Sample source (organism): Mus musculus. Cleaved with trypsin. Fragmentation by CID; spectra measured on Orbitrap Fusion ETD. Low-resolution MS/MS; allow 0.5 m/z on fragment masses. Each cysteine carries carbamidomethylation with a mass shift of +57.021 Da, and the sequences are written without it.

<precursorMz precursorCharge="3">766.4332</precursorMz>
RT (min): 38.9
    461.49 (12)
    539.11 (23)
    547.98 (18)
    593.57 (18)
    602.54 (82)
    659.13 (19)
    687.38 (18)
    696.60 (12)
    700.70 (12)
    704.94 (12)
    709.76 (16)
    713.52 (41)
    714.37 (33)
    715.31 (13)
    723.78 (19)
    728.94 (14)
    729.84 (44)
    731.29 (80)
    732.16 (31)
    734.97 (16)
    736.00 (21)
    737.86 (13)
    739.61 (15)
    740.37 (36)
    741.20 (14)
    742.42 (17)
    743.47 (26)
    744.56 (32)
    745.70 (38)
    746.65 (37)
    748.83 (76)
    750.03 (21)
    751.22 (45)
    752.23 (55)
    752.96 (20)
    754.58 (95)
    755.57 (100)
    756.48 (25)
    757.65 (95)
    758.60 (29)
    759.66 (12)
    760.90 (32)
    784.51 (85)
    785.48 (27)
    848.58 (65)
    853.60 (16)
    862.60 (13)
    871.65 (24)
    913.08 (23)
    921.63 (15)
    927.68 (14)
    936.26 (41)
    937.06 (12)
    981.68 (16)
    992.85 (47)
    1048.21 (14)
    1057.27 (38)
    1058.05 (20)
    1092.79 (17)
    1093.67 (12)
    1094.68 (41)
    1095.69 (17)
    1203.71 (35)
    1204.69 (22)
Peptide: (+43.01)-QVRPVTEKLPANHPLLTGQR
Confidence in the match: doubtful, 30%
Competing matches: nothing close
Assigned peaks:
    461.49 (12) = y8++ or y4
    539.11 (23) = unknown
    547.98 (18) = b9++
    593.57 (18) = unknown
    602.54 (82) = y11++
    659.13 (19) = y12++
    687.38 (18) = y6
    696.60 (12) = unknown
    700.70 (12) = unknown
    704.94 (12) = unknown
    709.76 (16) = y19+++
    713.52 (41) = unknown
    714.37 (33) = unknown
    715.31 (13) = unknown
    723.78 (19) = unknown
    728.94 (14) = unknown
    729.84 (44) = unknown
    731.29 (80) = unknown
    732.16 (31) = unknown
    734.97 (16) = unknown
    736.00 (21) = unknown
    737.86 (13) = unknown
    739.61 (15) = unknown
    740.37 (36) = unknown
    741.20 (14) = unknown
    742.42 (17) = unknown
    743.47 (26) = unknown
    744.56 (32) = unknown
    745.70 (38) = unknown
    746.65 (37) = unknown
    748.83 (76) = unknown
    750.03 (21) = unknown
    751.22 (45) = unknown
    752.23 (55) = unknown
    752.96 (20) = unknown
    754.58 (95) = unknown
    755.57 (100) = unknown
    756.48 (25) = unknown
    757.65 (95) = b13++
    758.60 (29) = unknown
    759.66 (12) = unknown
    760.90 (32) = unknown
    784.51 (85) = y7
    785.48 (27) = y7 M+1
    848.58 (65) = unknown
    853.60 (16) = b7 or b15-H2O++
    862.60 (13) = b15++
    871.65 (24) = unknown
    913.08 (23) = unknown
    921.63 (15) = y8
    927.68 (14) = unknown
    936.26 (41) = y17++
    937.06 (12) = unknown
    981.68 (16) = b8
    992.85 (47) = unknown
    1048.21 (14) = unknown
    1057.27 (38) = unknown
    1058.05 (20) = unknown
    1092.79 (17) = unknown
    1093.67 (12) = unknown
    1094.68 (41) = b9
    1095.69 (17) = b9 M+1
    1203.71 (35) = y11
    1204.69 (22) = y11 M+1